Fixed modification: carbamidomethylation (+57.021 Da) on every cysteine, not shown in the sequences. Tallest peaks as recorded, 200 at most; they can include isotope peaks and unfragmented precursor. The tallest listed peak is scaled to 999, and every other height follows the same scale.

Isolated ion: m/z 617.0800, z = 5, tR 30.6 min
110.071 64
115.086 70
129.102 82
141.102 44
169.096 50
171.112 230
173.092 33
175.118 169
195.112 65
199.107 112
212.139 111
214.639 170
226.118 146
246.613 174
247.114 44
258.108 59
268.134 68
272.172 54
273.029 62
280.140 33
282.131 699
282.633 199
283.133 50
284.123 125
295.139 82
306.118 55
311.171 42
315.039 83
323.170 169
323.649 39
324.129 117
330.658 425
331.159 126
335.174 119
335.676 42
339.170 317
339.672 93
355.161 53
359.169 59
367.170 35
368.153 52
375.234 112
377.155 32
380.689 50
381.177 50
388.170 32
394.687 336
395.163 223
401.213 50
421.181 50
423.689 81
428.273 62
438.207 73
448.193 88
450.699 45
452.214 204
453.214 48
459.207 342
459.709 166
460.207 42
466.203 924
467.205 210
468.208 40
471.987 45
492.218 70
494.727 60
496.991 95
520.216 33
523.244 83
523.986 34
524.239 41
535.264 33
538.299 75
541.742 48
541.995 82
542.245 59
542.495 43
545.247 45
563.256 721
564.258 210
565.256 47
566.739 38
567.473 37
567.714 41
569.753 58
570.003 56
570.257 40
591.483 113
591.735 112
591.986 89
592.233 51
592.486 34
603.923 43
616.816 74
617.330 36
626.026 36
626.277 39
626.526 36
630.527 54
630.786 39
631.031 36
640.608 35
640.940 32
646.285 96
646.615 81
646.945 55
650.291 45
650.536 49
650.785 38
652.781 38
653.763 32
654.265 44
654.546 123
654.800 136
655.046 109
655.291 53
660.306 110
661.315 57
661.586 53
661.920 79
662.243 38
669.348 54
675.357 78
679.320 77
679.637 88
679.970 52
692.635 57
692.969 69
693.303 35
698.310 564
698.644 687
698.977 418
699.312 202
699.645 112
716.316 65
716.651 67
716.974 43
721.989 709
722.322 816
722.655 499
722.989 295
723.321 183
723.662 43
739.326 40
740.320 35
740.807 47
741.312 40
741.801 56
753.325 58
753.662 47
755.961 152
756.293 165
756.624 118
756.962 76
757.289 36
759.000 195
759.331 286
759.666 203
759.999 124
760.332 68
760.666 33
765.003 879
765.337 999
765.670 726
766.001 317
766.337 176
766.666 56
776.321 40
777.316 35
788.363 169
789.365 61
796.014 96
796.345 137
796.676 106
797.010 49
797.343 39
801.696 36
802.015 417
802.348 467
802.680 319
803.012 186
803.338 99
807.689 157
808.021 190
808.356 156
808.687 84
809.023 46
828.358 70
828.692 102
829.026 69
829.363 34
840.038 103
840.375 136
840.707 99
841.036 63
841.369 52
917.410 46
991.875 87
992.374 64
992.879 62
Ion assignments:
b3 324.129
b4 395.163
b5 466.203
b6 563.256
b6^2 282.131
b7 660.306
b7^2 330.658
b8 788.363
b8^2 394.687
b9 917.410
b9^2 459.207
b10^2 494.727
y1-18 129.102
b3-18 306.118
b4-18 377.155
b5-18 448.193
b6-18 545.247
b9-17^2 450.699
a4 367.170
a5 438.207
a6 535.264
EAG internal 258.108
HAA internal 280.140
PPQ internal 323.170
PQE internal 355.161
PPQE internal 452.214
imm(H) 110.071
b6^2 iso1 282.633
b6^2 iso2 283.133
b7^2 iso1 331.159
PPQE internal iso1 453.214
b9^2 iso1 459.709
b9^2 iso2 460.207
b5 iso1 467.205
b5 iso2 468.208
b6 iso1 564.258
b6 iso2 565.256
b7 iso1 661.315
b8 iso1 789.365
Matches: {"ADHAAPPQEAGVQCTCQHYTVREEAQK": 0.90}
Calculated mass: 3080.3829 Da | Matched intensity: 25% | Bond coverage: 8 of 26 | Protein: LBH domain-containing protein 1 (LBHD1, Q9BQE6) | Location: 237-263 | Residues whose order the peaks leave open: A1-H3, G11-K27

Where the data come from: Species of origin: Homo sapiens. Proteins were cut into peptides with trypsin. Fragmentation = HCD.